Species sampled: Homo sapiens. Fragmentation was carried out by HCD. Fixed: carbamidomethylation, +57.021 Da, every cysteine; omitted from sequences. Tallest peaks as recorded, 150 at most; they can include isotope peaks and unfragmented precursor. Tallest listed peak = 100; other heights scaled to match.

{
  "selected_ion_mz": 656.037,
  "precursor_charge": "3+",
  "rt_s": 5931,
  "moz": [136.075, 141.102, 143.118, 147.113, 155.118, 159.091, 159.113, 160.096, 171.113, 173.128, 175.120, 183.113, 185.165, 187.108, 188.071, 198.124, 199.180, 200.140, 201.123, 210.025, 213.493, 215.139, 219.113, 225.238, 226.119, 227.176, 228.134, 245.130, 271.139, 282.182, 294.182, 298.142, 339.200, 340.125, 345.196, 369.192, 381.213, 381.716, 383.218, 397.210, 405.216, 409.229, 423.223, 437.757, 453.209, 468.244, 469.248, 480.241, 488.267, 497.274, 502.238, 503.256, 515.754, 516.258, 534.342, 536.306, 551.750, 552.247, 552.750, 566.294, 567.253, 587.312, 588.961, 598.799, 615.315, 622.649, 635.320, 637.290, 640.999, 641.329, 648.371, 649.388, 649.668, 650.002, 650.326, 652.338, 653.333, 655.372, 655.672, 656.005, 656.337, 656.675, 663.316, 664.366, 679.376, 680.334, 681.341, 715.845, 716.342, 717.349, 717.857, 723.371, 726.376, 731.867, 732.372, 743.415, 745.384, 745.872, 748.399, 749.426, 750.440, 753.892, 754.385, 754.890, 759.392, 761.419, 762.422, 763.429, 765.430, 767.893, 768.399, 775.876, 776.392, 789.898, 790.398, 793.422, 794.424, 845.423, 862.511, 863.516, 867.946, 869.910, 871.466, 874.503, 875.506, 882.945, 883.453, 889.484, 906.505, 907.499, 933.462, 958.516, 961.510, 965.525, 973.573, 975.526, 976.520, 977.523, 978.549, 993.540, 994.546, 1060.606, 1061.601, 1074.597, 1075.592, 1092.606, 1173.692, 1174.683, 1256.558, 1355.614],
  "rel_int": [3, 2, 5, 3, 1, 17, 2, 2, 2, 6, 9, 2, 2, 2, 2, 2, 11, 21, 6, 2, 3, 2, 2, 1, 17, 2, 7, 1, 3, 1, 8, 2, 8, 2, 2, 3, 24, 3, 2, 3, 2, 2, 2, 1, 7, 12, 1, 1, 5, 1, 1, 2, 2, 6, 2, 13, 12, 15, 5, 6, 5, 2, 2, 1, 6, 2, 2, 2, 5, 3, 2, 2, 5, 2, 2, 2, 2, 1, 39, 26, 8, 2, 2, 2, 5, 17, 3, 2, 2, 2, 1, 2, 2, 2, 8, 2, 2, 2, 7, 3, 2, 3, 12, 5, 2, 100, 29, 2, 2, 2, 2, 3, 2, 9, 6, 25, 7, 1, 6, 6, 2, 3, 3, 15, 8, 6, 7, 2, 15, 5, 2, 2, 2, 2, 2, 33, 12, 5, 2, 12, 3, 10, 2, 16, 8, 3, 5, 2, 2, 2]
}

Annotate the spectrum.
m/z 147.113: y1 +K
m/z 294.182: y2 +F
m/z 423.223: y3 +E
m/z 536.306: y4 +L
m/z 664.366: y5 +Q
m/z 761.419: y6 +P
m/z 381.213: y6 2+
m/z 874.503: y7 +L
m/z 437.757: y7 2+
m/z 973.573: y8 +V
m/z 1060.606: y9 +S
m/z 1173.692: y10 +L
m/z 228.134: b2 +NI
m/z 567.253: b5 +DSH
m/z 680.334: b6 +L
m/z 793.422: b7 +L
m/z 397.210: b7 2+
m/z 906.505: b8 +L
m/z 993.540: b9 +S
m/z 497.274: b9 2+
m/z 1092.606: b10 +V
m/z 405.216: y3-H2O
m/z 743.415: y6-H2O
m/z 663.316: b6-NH3
m/z 776.392: b7-NH3
m/z 889.484: b8-NH3
m/z 975.526: b9-H2O
m/z 488.267: b9-H2O 2+
m/z 1074.597: b10-H2O
m/z 200.140: a2
m/z 652.338: a6
m/z 765.430: a7
m/z 159.113: int SV-CO
m/z 173.128: int LS-CO
m/z 183.113: int LS-H2O
m/z 187.108: int SV
m/z 198.124: int PQ-CO
m/z 199.180: int LL-CO
m/z 201.123: int LS
m/z 226.119: int PQ
m/z 227.176: int LL
m/z 339.200: int LPQ
m/z 340.125: int DSH
m/z 453.209: int IDSH
m/z 468.244: int PQLE
m/z 615.315: int PQLEF
m/z 381.716: y6 2+ iso1
m/z 469.248: int PQLE iso1
m/z 681.341: b6 iso1
m/z 762.422: y6 iso1
m/z 763.429: y6 iso2
m/z 794.424: b7 iso1
m/z 875.506: y7 iso1
m/z 994.546: b9 iso1
m/z 1061.601: y9 iso1
m/z 1075.592: b10-H2O iso1

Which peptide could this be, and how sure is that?
NIDSHLLLSVLPQLEFK - confident

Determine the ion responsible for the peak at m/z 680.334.
At m/z 680.334: b6, corresponding to the first 6 residues (NIDSHL), charge 1+.

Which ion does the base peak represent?
At m/z 761.419: y6, corresponding to the last 6 residues (PQLEFK), charge 1+.

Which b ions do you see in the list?
b2, b5, b6, b7, b8, b9 and b10.